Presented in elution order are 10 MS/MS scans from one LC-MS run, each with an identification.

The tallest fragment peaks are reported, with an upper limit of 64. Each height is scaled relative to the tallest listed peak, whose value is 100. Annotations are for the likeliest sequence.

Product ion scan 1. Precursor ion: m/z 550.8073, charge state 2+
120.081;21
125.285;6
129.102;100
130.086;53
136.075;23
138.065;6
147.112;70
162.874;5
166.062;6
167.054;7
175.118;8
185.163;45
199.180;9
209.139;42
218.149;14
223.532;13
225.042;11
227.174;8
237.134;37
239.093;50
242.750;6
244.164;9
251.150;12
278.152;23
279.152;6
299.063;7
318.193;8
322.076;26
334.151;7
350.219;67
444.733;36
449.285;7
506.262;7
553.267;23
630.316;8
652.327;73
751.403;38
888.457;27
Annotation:
147.112: y1 +K
278.152: y2 +M
553.267: y5 +SST
652.327: y6 +V
751.403: y7 +V
888.457: y8 +H
444.733: y8++
350.219: b3 +VIH
449.285: b4 +V
318.193: b6++ +VS
129.102: y1-H2O
130.086: y1-NH3
185.163: a2
209.139: HV-CO internal
237.134: HV internal
251.150: IH internal
Suggested sequence: VIHVVSSTMK (prob. 99%)
PTMs: none
Molecular formula: C48H85N13O14S
Taxon: Mus musculus

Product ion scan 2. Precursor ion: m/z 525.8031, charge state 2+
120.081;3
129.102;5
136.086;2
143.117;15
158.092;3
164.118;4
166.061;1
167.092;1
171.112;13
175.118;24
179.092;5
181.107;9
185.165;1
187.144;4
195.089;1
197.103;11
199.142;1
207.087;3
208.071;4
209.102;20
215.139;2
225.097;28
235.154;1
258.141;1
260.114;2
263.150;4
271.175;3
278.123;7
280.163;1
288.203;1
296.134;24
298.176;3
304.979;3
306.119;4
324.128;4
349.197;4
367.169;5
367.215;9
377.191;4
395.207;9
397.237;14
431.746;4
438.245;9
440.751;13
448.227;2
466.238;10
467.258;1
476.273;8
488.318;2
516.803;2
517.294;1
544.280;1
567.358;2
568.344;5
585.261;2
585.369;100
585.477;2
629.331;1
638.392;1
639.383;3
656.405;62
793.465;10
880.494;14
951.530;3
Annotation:
175.118: y1 +R
288.203: y2 +L
488.318: y4 +SL
585.369: y5 +P
656.405: y6 +A
793.465: y7 +H
397.237: y7++
880.494: y8 +S
440.751: y8++
951.530: y9 +A
476.273: y9++
171.112: b2 +VA
258.141: b3 +S
395.207: b4 +H
466.238: b5 +A
158.092: y1-NH3
271.175: y2-NH3
567.358: y5-H2O
568.344: y5-NH3
638.392: y6-H2O
639.383: y6-NH3
431.746: y8-H2O++
467.258: y9-H2O++
377.191: b4-H2O
448.227: b5-H2O
143.117: a2
438.245: a5
516.803: p-H2O++
517.294: p-NH3++
181.107: HA-CO internal
197.103: SH-CO internal
207.087: SH-H2O internal
209.102: HA internal
225.097: SH internal
278.123: ASH-H2O internal
280.163: PSL-H2O internal
296.134: ASH internal
298.176: PSL internal
367.169: ASHA internal
Suggested sequence: VASHAPSLLR (prob. 99%)
PTMs: none
Molecular formula: C46H79N15O13
Taxon: Mus musculus

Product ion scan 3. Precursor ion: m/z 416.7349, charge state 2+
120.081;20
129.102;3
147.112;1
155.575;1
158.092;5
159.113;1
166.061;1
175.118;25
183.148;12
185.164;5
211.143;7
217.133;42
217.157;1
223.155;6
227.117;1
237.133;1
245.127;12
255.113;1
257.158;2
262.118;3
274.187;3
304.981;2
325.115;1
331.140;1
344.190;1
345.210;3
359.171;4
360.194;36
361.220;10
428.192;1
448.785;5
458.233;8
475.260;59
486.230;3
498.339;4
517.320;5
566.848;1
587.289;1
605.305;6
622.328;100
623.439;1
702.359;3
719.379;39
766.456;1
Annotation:
175.118: y1 +R
274.187: y2 +V
361.220: y3 +S
475.260: y4 +N
622.328: y5 +F
719.379: y6 +P
360.194: y6++
211.143: b2 +LP
158.092: y1-NH3
257.158: y2-NH3
344.190: y3-NH3
458.233: y4-NH3
605.305: y5-NH3
702.359: y6-NH3
183.148: a2
217.133: PF-CO internal
245.127: PF internal
262.118: FN internal
359.171: PFN internal
120.081: immonium F
Suggested sequence: LPFNSVR (prob. 99%)
PTMs: none
Molecular formula: C38H61N11O10
Taxon: Mus musculus

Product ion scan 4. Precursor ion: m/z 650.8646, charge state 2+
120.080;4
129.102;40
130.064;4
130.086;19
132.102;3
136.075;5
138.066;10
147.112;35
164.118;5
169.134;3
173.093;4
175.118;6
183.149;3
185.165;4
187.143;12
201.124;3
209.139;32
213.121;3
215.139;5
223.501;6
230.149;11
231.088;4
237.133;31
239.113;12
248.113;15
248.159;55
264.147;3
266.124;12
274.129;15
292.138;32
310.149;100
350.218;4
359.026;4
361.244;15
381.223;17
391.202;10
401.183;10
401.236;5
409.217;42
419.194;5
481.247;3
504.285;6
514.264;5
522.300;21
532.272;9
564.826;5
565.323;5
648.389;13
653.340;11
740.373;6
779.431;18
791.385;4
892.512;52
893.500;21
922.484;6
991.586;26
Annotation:
147.112: y1 +K
248.159: y2 +T
361.244: y3 +I
648.389: y6 +SSL
779.431: y7 +M
892.512: y8 +I
991.586: y9 +V
564.826: y10++ +H
173.093: b2 +AT
310.149: b3 +H
409.217: b4 +V
522.300: b5 +I
653.340: b6 +M
740.373: b7 +S
129.102: y1-H2O
130.086: y1-NH3
230.149: y2-H2O
292.138: b3-H2O
504.285: b5-H2O
922.484: b9-H2O
381.223: a4
187.143: IT-CO internal
201.124: SL internal
209.139: HV-CO internal
215.139: IT internal
237.133: HV internal
239.113: TH internal
350.218: HVI internal
401.236: SSLI internal
419.194: IMSS internal
565.323: y10++ isotope
Suggested sequence: ATHVIMSSLITK (prob. 99%)
PTMs: none
Molecular formula: C57H101N15O17S

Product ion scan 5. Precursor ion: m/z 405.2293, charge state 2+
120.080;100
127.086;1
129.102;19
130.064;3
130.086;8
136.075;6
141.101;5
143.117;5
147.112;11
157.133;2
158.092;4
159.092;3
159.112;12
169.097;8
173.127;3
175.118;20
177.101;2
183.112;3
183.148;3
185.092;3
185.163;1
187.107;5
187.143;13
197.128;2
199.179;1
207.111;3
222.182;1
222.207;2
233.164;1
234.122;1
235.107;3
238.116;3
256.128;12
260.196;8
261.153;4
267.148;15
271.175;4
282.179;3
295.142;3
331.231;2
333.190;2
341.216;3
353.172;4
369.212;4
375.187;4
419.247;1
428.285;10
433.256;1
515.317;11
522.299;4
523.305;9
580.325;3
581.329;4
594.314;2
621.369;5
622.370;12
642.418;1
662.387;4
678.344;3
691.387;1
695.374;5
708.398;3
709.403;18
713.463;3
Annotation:
147.112: y1 +K
260.196: y2 +L
331.231: y3 +A
428.285: y4 +P
515.317: y5 +S
662.387: y6 +F
295.142: b2 +FF
129.102: y1-H2O
130.086: y1-NH3
267.148: a2
141.101: PA-CO internal
169.097: PA internal
185.092: SP internal
207.111: FS-CO internal
235.107: FS internal
238.116: SPA-H2O internal
256.128: SPA internal
282.179: PAL internal
369.212: SPAL internal
120.080: immonium F
Suggested sequence: FFSPALK (prob. 99%)
PTMs: none
Molecular formula: C41H60N8O9
Taxon: Mus musculus

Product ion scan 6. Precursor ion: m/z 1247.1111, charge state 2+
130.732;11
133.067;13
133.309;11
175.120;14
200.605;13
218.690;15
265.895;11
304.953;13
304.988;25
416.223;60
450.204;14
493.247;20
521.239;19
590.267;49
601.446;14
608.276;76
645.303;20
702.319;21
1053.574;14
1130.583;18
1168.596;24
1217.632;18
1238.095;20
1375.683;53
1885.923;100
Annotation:
175.120: y1 +R
416.223: y4 +PSG
1130.583: y11
1217.632: y12 +S
1375.683: y14 +AS
1885.923: y18
521.239: b5
608.276: b6 +S
590.267: b6-H2O
493.247: a5
1238.095: p-H2O++
450.204: SPQH internal
Suggested sequence: ASPQHSPHYLASSPAAFNTLPSGR (prob. 90%)
PTMs: none
Molecular formula: C110H165N33O34
Taxon: Mus musculus

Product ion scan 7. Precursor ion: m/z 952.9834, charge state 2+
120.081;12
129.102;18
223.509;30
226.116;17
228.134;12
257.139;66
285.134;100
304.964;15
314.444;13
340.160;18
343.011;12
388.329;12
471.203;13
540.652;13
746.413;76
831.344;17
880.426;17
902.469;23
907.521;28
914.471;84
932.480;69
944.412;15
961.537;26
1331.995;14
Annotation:
746.413: y6
961.537: y8 +SK
285.134: b2 +HF
471.203: b4 +GE
831.344: b7 +NM[+15.9949]V
944.412: b8 +I
129.102: y1-H2O
880.426: b8-CH4SO
257.139: a2
226.116: PQ internal
228.134: NL internal
340.160: PQN internal
120.081: immonium F
Suggested sequence: HFGENM[+15.9949]VISKPQNLFK (prob. 90%)
PTMs: oxidation on M6
Molecular formula: C86H133N23O24S
Taxon: Mus musculus

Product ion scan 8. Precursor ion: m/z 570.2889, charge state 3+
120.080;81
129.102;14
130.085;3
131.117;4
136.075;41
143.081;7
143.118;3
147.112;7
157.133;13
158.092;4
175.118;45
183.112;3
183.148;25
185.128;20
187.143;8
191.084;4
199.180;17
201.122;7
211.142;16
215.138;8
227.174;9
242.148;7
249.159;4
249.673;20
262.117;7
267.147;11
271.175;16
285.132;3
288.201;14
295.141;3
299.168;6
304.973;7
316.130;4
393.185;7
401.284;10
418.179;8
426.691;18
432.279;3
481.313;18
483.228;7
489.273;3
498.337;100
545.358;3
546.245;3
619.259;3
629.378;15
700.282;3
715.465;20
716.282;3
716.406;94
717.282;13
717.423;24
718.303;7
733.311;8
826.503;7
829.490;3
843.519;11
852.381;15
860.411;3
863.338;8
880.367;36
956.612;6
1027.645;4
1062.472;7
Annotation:
175.118: y1 +R
288.201: y2 +L
401.284: y3 +I
498.337: y4 +P
249.673: y4++
629.378: y5 +M
716.406: y6 +S
829.490: y7 +I
262.117: b2 +FN
546.245: b4 +FH
880.367: b7 +GNY
158.092: y1-NH3
271.175: y2-NH3
481.313: y4-NH3
700.282: b6-NH3
863.338: b7-NH3
1062.472: b9-H2O
183.112: IS-H2O internal
183.148: PI-CO internal
199.180: IL-CO internal
201.122: IS internal
211.142: PI internal
227.174: IL internal
285.132: FH internal
316.130: SMP internal
120.080: immonium F
136.075: immonium Y
Suggested sequence: FNFHGNYISMPILR (prob. 99%)
PTMs: none
Molecular formula: C80H117N21O19S
Taxon: Mus musculus

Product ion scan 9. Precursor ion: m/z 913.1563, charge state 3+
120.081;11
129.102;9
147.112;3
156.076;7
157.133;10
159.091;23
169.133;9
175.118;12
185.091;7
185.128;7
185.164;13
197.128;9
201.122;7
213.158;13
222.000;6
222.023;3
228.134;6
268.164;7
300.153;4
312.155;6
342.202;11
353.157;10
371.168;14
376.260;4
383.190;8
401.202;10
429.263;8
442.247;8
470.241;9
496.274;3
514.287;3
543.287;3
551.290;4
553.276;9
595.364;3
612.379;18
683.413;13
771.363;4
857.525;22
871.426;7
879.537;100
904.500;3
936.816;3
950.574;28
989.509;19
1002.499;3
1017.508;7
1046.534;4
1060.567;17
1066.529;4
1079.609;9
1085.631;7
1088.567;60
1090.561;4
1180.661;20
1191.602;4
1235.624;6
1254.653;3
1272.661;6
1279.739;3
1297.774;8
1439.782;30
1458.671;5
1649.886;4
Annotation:
175.118: y1 +R
612.379: y5
683.413: y6 +A
879.537: y8 +PV
950.574: y9 +A
1079.609: y10 +E
1180.661: y11 +T
1279.739: y12 +V
1649.886: y15 +PSW
543.287: b5
989.509: b9
1088.567: b10 +V
1272.661: b12 +PS
1254.653: b12-H2O
1060.567: a10
169.133: VP-CO internal
185.091: PS internal
197.128: VP internal
201.122: VT internal
228.134: QV internal
268.164: APV internal
353.157: PSW-H2O internal
371.168: PSW internal
401.202: VTEA internal
470.241: VPSW internal
159.091: immonium W
Suggested sequence: TADRVPYSVVPSWVTEAPVAPLQVR (prob. 99%)
PTMs: none
Molecular formula: C125H197N33O36
Taxon: Mus musculus

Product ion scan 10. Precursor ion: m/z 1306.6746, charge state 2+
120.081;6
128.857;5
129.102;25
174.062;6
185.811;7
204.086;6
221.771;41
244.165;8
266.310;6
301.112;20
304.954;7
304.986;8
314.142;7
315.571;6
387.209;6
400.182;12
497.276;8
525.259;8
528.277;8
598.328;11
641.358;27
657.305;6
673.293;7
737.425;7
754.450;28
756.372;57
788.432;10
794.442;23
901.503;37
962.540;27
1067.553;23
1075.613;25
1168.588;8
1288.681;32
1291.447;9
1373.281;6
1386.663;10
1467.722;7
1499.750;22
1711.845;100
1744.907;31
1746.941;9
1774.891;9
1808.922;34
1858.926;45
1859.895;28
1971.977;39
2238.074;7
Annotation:
756.372: y6
1067.553: y9 +PTI
1168.588: y10 +T
1386.663: y12 +SM
1499.750: y13 +I
1711.845: y15 +PD
1858.926: y16 +F
1971.977: y17 +L
641.358: b6
754.450: b7 +L
901.503: b8 +F
2238.074: y20-H2O
525.259: b5-NH3
737.425: b7-NH3
301.112: DNA internal
400.182: DNAV internal
120.081: immonium F
Suggested sequence: IKDNAVLFPDISMTPTIPWSPNR (prob. 90%)
PTMs: none
Molecular formula: C119H186N30O34S
Taxon: Mus musculus

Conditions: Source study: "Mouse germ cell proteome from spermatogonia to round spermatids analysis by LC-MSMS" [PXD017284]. Taxon: Mus musculus. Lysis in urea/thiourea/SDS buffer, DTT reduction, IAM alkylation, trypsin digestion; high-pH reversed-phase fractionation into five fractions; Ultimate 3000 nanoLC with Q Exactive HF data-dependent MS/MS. Sample details: material: male germ cells; fraction: fraction 5. For digestion, trypsin was used. These are HCD spectra acquired on Q Exactive HF.